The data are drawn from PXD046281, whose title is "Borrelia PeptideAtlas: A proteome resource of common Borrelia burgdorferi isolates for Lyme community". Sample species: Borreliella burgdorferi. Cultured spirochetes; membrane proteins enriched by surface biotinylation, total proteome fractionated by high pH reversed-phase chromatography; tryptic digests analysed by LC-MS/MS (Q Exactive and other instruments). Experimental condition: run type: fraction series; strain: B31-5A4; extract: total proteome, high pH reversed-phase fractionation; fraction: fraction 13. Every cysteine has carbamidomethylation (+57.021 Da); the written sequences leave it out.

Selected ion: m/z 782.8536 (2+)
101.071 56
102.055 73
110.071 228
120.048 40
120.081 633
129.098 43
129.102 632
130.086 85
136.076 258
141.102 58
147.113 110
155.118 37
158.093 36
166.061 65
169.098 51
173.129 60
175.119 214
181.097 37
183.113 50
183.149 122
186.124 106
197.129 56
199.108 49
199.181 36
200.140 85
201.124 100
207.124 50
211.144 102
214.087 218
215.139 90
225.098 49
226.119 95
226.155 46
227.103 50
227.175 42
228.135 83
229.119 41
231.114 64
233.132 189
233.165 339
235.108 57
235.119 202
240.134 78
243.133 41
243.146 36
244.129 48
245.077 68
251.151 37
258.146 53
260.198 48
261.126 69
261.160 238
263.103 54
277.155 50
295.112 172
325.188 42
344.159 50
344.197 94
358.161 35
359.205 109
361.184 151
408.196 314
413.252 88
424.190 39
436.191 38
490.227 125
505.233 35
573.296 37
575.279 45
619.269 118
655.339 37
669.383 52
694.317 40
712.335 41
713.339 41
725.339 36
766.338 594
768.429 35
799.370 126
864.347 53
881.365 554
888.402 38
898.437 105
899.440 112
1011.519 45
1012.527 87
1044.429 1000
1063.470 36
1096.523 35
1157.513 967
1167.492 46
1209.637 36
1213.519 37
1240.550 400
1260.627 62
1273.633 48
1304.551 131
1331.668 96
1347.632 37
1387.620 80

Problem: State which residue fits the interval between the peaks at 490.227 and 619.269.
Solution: Subtraction gives 129.042, which matches the residue mass of glutamate (E) (129.043).

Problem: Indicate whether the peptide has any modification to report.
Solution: Yes. Modification(s): oxidation on M3.

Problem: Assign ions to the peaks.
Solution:
  175.119 y1
  361.184 y3
  490.227 y4
  619.269 y5
  766.338 y6
  881.365 y7
  1044.429 y8
  1157.513 y9
  1304.551 y10
  261.160 b2
  408.196 b3
  799.370 b6
  158.093 y1-17
  344.159 y3-17
  864.347 y7-17
  1240.550 y10-64
  1387.620 y11-64
  243.146 b2-18
  344.197 b3-64
  233.165 a2
  233.132 internal M[+15.9949]L-28
  235.108 internal DF-28
  261.126 internal M[+15.9949]L
  263.103 internal DF
  277.155 internal LY
  295.112 internal FM[+15.9949]
  424.190 internal M[+15.9949]LY
  102.055 imm. E
  120.081 imm. F
  136.076 imm. Y

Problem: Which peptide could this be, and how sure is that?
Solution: IFM[+15.9949]LYDFEEGER (confidence 0.99)

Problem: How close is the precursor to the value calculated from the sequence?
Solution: From the calculated m/z, 782.8530, an error of +0.7 ppm follows.